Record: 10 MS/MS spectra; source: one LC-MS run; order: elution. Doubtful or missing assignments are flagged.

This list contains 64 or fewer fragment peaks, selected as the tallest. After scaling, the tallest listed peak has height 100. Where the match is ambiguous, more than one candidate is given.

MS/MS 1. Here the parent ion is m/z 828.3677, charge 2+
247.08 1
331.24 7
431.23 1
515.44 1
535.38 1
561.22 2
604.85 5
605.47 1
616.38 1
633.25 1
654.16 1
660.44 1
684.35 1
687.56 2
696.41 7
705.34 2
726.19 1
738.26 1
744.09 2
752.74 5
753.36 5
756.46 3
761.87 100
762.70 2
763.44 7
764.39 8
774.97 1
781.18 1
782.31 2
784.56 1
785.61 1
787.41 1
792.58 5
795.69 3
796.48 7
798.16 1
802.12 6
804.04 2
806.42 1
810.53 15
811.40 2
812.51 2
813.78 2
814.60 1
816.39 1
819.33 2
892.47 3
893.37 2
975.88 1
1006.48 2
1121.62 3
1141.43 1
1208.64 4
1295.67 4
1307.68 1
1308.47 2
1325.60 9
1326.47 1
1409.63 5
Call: (tmt)-TPSTM(ox)ENDSSNLD
Estimated confidence: very strong
Measured neutral mass: 1654.721 Da
Stretches of unproven order: P2-M5, N7-D8, L12-D13
Ion assignments: 764.39 y7, 1325.60 y12, 331.24 b1, 763.44 b5, 892.47 b6, 1121.62 b8, 1208.64 b9, 1295.67 b10, 1409.63 b11, 1308.47 y12-17, 1326.47 y12 iso1

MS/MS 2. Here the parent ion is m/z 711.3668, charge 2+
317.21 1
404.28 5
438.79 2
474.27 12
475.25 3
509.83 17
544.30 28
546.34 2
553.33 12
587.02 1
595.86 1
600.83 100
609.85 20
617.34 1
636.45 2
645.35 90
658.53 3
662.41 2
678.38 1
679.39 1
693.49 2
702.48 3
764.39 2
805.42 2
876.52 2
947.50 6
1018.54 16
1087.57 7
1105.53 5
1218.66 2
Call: (tmt)-SQNVM(ox)AAASIAN
Estimated confidence: strong
Measured neutral mass: 1420.719 Da
Stretches of unproven order: S1-V4, S9-I10, A11-N12
Ion assignments: 404.28 y4, 475.25 y5, 658.53 b4, 805.42 b5, 876.52 b6, 947.50 b7, 1018.54 b8, 1218.66 b10, 702.48 prec-18(2+)

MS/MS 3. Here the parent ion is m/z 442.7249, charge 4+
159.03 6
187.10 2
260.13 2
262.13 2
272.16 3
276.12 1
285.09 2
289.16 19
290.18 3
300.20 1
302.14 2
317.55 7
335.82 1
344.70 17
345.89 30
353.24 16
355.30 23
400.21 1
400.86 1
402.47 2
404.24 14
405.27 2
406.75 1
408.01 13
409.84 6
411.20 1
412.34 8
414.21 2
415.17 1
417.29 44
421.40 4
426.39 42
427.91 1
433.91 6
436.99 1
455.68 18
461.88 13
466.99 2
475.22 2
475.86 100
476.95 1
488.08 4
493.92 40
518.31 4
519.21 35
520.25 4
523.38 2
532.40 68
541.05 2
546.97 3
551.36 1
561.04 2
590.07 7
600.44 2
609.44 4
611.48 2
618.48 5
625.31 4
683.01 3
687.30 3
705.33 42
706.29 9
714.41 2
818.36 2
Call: (tmt)-PSHYHVLWDDNR
Estimated confidence: very strong
Measured neutral mass: 1766.870 Da
Stretches of unproven order: P1-H3, N11-R12
Ion assignments: 289.16 y2, 404.24 y3, 519.21 y4, 705.33 y5, 353.24 y5(2+), 409.84 y6(2+), 609.44 y9(2+), 714.41 b4, 426.39 b5(2+), 475.86 b6(2+), 532.40 b7(2+), 355.30 b7(3+), 625.31 b8(2+), 683.01 b9(2+), 455.68 b9(3+), 493.92 b10(3+), 272.16 y2-17, 687.30 y5-18, 159.03 immonium W, 405.27 y3 iso1, 520.25 y4 iso1, 706.29 y5 iso1

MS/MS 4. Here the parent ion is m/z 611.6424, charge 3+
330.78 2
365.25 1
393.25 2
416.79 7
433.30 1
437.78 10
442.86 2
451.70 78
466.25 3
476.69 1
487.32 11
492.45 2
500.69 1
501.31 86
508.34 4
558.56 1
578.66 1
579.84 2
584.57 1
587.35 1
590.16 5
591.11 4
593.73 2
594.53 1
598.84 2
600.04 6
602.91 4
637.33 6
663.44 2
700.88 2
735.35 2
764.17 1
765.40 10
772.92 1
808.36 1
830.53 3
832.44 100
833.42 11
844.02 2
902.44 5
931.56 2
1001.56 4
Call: (tmt)-YN(deam)EQHVPGSPFTAR
Estimated confidence: very strong
Measured neutral mass: 1831.905 Da
Stretches of unproven order: G8-R14
Ion assignments: 735.35 y7, 832.44 y8, 416.79 y8(2+), 931.56 y9, 466.25 y9(2+), 598.84 y11(2+), 393.25 b1, 508.34 b2, 637.33 b3, 765.40 b4, 902.44 b5, 451.70 b5(2+), 1001.56 b6, 501.31 b6(2+), 833.42 y8 iso1

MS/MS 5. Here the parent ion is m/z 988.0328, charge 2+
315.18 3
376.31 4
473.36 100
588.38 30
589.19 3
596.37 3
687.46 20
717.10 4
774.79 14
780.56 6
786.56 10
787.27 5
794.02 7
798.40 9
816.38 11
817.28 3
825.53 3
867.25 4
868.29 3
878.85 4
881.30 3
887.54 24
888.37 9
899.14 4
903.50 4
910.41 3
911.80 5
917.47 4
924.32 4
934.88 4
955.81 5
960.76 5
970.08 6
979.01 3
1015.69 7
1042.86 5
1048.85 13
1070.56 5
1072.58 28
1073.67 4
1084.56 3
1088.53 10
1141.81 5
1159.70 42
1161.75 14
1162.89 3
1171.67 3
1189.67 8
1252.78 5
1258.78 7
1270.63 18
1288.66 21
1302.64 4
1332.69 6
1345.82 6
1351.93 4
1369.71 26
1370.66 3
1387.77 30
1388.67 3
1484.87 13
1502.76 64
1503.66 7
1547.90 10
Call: LSQVSDSVSGQTVVDPK(tmt)
Estimated confidence: very strong
Measured neutral mass: 1974.051 Da
Stretches of unproven order: L1-V4, S5-D6
Ion assignments: 376.31 y1, 473.36 y2, 588.38 y3, 687.46 y4, 786.56 y5, 887.54 y6, 1015.69 y7, 1072.58 y8, 1159.70 y9, 1258.78 y10, 1345.82 y11, 1547.90 y13, 774.79 y13(2+), 816.38 b8, 903.50 b9, 1088.53 b11, 1189.67 b12, 1288.66 b13, 1387.77 b14, 1502.76 b15, 1141.81 y9-18, 798.40 b8-18, 1070.56 b11-18, 1171.67 b12-18, 1270.63 b13-18, 1369.71 b14-18, 1484.87 b15-18, 979.01 prec-18(2+), 589.19 y3 iso1, 817.28 b8 iso1, 888.37 y6 iso1, 1073.67 y8 iso1, 1388.67 b14 iso1, 1503.66 b15 iso1

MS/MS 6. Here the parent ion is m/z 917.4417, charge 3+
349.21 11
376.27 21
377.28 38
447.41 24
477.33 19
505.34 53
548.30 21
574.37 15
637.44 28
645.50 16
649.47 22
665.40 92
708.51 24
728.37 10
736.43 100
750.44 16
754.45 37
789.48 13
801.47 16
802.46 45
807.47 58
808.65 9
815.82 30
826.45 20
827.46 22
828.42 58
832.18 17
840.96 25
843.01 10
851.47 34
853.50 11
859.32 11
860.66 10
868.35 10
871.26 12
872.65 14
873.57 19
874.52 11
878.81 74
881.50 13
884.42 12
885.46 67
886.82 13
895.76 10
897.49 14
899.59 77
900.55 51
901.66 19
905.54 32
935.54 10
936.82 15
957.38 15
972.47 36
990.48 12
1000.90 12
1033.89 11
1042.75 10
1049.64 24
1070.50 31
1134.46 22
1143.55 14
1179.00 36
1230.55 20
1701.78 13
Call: (tmt)-SS(ph)SISGEIC(cam)GSQQAGGGAGTTTAK(tmt)
Estimated confidence: weak
Runners-up: (tmt)-SSS(ph)ISGEIC(cam)GSQQAGGGAGTTTAK(tmt) (very weak); (tmt)-SSSIS(ph)GEIC(cam)GSQQAGGGAGTTTAK(tmt) (very weak); (tmt)-S(ph)SSISGEIC(cam)GSQQAGGGAGTTTAK(tmt) (very weak)
Measured neutral mass: 2749.303 Da
Ion assignments for the first candidate: 376.27 y1, 447.41 y2, 548.30 y3, 649.47 y4, 750.44 y5, 807.47 y6, 935.54 y8, 1049.64 y10, 840.96 y16(2+), 897.49 y17(2+), 990.48 y19(2+), 1033.89 y20(2+), 1134.46 y22(2+), 828.42 b6, 957.38 b7, 1070.50 b8, 1230.55 b9, 815.82 b13(2+), 1701.78 b14, 851.47 b14(2+), 936.82 b17(2+), 972.47 b18(2+), 1000.90 b19(2+), 789.48 y6-18, 832.18 y16-18(2+), 802.46 b14-98(2+), 899.59 b16-18(2+), 1042.75 b20-18(2+), 1143.55 b22-18(2+), 1179.00 b23-18(2+), 808.65 y6 iso1

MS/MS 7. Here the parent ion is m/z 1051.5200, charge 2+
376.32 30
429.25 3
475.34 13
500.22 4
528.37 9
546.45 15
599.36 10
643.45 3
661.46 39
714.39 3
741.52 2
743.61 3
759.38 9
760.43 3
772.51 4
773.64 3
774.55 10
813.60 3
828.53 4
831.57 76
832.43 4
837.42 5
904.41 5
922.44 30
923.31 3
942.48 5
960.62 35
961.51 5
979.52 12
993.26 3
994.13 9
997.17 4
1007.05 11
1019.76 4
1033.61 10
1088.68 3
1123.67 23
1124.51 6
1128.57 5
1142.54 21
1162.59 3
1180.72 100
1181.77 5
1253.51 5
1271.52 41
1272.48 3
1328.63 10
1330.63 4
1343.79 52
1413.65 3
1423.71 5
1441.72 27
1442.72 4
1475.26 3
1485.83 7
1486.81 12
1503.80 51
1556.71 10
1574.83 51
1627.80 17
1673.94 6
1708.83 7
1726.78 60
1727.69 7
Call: ADIEVAC(cam)YGYEGIDAVK(tmt)
Estimated confidence: very strong
Measured neutral mass: 2101.025 Da
Stretches of unproven order: A1-E4
Ion assignments: 376.32 y1, 475.34 y2, 546.45 y3, 661.46 y4, 774.55 y5, 831.57 y6, 960.62 y7, 1123.67 y8, 1180.72 y9, 1343.79 y10, 1503.80 y11, 1574.83 y12, 1673.94 y13, 837.42 y13(2+), 429.25 b4, 528.37 b5, 599.36 b6, 759.38 b7, 922.44 b8, 979.52 b9, 1142.54 b10, 1271.52 b11, 1328.63 b12, 1441.72 b13, 1556.71 b14, 1627.80 b15, 1726.78 b16, 643.45 y4-18, 813.60 y6-18, 1485.83 y11-18, 1486.81 y11-17, 828.53 y13-18(2+), 1007.05 y16-18(2+), 741.52 b7-18, 904.41 b8-18, 1253.51 b11-18, 1423.71 b13-18, 1708.83 b16-18, 1413.65 a13, 760.43 b7 iso1, 832.43 y6 iso1, 923.31 b8 iso1, 1181.77 y9 iso1, 1272.48 b11 iso1, 1442.72 b13 iso1, 1727.69 b16 iso1

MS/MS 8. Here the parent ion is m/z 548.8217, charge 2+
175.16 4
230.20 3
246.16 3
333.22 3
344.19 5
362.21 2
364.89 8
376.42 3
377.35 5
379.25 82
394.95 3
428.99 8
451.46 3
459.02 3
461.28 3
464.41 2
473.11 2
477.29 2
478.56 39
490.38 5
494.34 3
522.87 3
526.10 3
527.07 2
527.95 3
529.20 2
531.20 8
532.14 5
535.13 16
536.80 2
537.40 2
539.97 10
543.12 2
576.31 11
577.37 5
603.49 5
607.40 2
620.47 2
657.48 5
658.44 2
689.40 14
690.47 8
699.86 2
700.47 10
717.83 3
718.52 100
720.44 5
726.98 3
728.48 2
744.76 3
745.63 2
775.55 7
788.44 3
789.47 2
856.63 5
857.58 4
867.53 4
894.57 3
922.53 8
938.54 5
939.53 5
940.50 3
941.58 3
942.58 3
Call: (tmt)-FLLN(deam)GFR
Estimated confidence: very strong
Measured neutral mass: 1095.629 Da
Stretches of unproven order: none
Ion assignments: 175.16 y1, 379.25 y3, 494.34 y4, 607.40 y5, 720.44 y6, 377.35 b1, 490.38 b2, 603.49 b3, 718.52 b4, 775.55 b5, 922.53 b6, 362.21 y3-17, 477.29 y4-17, 700.47 b4-18, 894.57 a6, 539.97 prec-18(2+)

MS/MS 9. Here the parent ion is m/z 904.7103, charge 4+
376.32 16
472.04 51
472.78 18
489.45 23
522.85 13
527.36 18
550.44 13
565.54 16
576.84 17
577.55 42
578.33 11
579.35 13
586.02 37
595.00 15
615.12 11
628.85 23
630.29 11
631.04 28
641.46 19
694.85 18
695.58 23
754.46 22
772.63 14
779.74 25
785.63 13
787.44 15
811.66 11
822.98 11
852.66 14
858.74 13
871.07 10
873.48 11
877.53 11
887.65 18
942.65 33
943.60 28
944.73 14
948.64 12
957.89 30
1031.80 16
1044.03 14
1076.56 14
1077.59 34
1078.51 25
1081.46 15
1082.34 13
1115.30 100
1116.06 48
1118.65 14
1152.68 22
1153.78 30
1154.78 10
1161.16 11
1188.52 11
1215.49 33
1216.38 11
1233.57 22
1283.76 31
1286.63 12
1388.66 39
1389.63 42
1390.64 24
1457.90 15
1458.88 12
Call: (tmt)-EEEGLAN(deam)GSAAEPAM(ox)PNTYGVEPLPQEVLK(tmt)
Estimated confidence: moderate
Measured neutral mass: 3614.812 Da
Ion assignments: 376.32 y1, 489.45 y2, 942.65 y6, 472.04 y6(2+), 1152.68 y8, 641.46 y9(2+), 787.44 b5, 1188.52 b10, 1388.66 b12, 852.66 b15(2+), 957.89 b17(2+), 1118.65 b20(2+), 1389.63 b12 iso1

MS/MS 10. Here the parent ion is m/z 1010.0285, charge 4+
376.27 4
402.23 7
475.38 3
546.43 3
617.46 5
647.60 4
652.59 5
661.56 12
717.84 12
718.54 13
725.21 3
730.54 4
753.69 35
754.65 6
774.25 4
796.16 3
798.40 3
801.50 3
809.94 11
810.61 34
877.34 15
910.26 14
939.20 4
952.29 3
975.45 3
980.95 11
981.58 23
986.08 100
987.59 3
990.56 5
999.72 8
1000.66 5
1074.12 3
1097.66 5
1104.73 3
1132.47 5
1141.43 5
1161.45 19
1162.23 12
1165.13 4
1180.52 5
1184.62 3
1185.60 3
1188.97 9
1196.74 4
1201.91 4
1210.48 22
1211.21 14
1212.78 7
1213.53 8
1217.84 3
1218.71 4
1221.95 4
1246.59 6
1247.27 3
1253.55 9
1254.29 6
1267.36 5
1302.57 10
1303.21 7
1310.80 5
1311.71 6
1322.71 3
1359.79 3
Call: (tmt)-GDPQQQSITHIAIPQEAYNAVHVSGS(ph)PTALAAVK(tmt)
Estimated confidence: moderate
Runners-up: (tmt)-GDPQQQSITHIAIPQEAYNAVHVS(ph)GSPTALAAVK(tmt) (very weak)
Measured neutral mass: 4036.085 Da
Ion assignments for the first candidate: 376.27 y1, 475.38 y2, 546.43 y3, 617.46 y4, 730.54 y5, 801.50 y6, 999.72 y8, 1310.80 y11, 1210.48 y21(2+), 1302.57 y23(2+), 402.23 b2, 1184.62 b9, 661.56 b10(2+), 717.84 b11(2+), 753.69 b12(2+), 1196.74 b20(2+), 981.58 y8-18, 1311.71 y12-98, 1217.84 y22-98(2+), 1253.55 y23-98(2+), 980.95 b26-98(3+), 809.94 b13(2+) or y15-98(2+), 1000.66 y8 iso1

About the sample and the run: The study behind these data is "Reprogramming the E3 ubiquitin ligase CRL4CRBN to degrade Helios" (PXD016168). The sample was prepared from Homo sapiens. Experimental condition: run type: fraction series; strain: Jurkat; material: cells; health: T-cell acute lymphoblastic leukemia cell line; time: 4 hours; tmt channels: vehicle (DMSO) x3, ALV1 1 µM, ALV2 1 µM; fraction: 10. Digestion: trypsin. Fragmentation by CID; spectra measured on Orbitrap Fusion Lumos. Fragments were measured at unit resolution, so match them within 0.5 m/z.